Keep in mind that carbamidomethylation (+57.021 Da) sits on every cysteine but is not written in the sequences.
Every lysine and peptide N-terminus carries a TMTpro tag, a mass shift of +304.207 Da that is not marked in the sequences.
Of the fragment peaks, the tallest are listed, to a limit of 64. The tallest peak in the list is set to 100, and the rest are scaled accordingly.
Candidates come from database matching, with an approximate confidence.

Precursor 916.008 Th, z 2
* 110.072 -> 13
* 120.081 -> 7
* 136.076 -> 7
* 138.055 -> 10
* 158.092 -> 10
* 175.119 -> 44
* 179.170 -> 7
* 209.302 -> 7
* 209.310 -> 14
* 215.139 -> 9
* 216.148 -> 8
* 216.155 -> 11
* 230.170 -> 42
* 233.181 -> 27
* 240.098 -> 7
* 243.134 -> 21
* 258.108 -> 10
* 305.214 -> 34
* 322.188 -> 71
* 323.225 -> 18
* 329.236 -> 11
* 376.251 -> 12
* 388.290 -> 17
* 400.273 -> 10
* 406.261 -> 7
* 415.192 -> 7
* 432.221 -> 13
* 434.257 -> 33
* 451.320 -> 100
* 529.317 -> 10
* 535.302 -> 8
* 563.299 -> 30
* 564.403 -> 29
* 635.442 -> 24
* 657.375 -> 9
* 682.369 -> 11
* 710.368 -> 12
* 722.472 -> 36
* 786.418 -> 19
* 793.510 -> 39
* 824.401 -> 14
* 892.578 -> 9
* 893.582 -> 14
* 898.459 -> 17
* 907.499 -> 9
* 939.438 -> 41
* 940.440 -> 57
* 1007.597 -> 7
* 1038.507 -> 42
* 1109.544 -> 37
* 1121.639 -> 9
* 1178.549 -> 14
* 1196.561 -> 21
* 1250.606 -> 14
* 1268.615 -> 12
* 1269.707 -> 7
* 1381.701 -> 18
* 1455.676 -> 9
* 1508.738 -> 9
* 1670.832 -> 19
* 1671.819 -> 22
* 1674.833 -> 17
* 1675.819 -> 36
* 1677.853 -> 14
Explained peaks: y1 = 451.320 | y2 = 564.403 | y3 = 635.442 | y4 = 722.472 | y5 = 793.510 | y6 = 892.578 | y7 = 1007.597 | y8 = 1121.639 | b1 = 434.257 | b2 = 563.299 | b3 = 710.368 | b5 = 939.438 | b6 = 1038.507 | b7 = 1109.544 | a1 = 406.261 | a2 = 535.302 | a3 = 682.369 | precursor-NH3++ = 907.499 | imm. F = 120.081 | whole tag = 305.214
Match: EEFNDVASAIK
Est. probability: 99%
Calculated mass: 1830.0020 Da
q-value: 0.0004
Taxon: Python bivittatus
Observed mass: 1830.001 Da
Order taken from the database: none

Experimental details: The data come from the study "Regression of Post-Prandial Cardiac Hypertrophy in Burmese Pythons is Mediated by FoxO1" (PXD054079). The sample was obtained from Python bivittatus. The sample: material: heart ventricle tissue; mixed: pooled feeding timepoints (TMT multiplex). Digestion was done with trypsin. The spectra were recorded on Q Exactive HF-X. Fragment m/z values are singly charged equivalents where a charge could be assigned, and as recorded otherwise.